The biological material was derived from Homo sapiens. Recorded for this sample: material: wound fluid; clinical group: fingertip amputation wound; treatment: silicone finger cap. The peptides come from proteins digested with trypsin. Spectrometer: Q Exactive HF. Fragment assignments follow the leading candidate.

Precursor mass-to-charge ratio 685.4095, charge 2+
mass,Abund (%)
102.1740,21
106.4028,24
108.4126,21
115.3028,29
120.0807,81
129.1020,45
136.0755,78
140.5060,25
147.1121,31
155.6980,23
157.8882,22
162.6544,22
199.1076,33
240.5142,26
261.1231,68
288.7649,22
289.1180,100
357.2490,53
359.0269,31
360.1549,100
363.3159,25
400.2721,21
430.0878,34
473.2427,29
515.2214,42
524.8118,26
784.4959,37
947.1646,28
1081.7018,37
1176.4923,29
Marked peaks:
F immonium 120.0807
y1-H2O 129.1020
y1 147.1121
a2 261.1231
b2 289.1180
y3 357.2490
b3 360.1549
b4 473.2427
y7 784.4959
y10 1081.7018
ID: [Delta:H(2)C(2)]-DFALLSLQVPLK
Estimated confidence: more likely than not, 75%
Close rivals: none
Observed mass: 1368.804 Da